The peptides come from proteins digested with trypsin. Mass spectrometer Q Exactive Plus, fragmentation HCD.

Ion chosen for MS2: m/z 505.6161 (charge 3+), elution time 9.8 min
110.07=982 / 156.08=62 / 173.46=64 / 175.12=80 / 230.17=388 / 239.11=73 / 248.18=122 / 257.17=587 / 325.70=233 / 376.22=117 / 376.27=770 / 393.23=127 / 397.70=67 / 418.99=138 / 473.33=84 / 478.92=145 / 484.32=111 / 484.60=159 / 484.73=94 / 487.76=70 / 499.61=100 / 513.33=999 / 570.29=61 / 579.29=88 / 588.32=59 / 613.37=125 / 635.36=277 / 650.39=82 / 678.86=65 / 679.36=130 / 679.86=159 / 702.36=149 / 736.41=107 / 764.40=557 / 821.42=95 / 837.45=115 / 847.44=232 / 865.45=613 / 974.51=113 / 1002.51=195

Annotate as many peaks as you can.
376.27 = y1 +K(+229.16) | 513.33 = y2 +H | 257.17 = y2++ | 650.39 = y3 +H | 325.70 = y3++ | 376.22 = y4++ +T | 393.23 = b1 +(+229.16)-Y | 635.36 = b3 +LE | 764.40 = b4 +E | 865.45 = b5 +T | 1002.51 = b6 +H | 570.29 = b7++ +H | 847.44 = b5-H2O | 736.41 = a4 | 837.45 = a5 | 974.51 = a6 | 499.61 = prec-H2O+++ | 239.11 = internal-TH | 110.07 = Imm-H | 230.17 = tag ion

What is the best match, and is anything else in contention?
{"(+229.16)-YLEETHHK(+229.16)": "very strong, 99%"}

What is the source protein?
Putative mitochondrion protein (CTHT_0058180, G0SCR7, Chaetomium thermophilum), residues 86 to 93.

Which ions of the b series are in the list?
b1, b3, b4, b5, b6 and b7.

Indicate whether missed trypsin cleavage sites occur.
No.

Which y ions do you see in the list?
y1, y2, y3 and y4.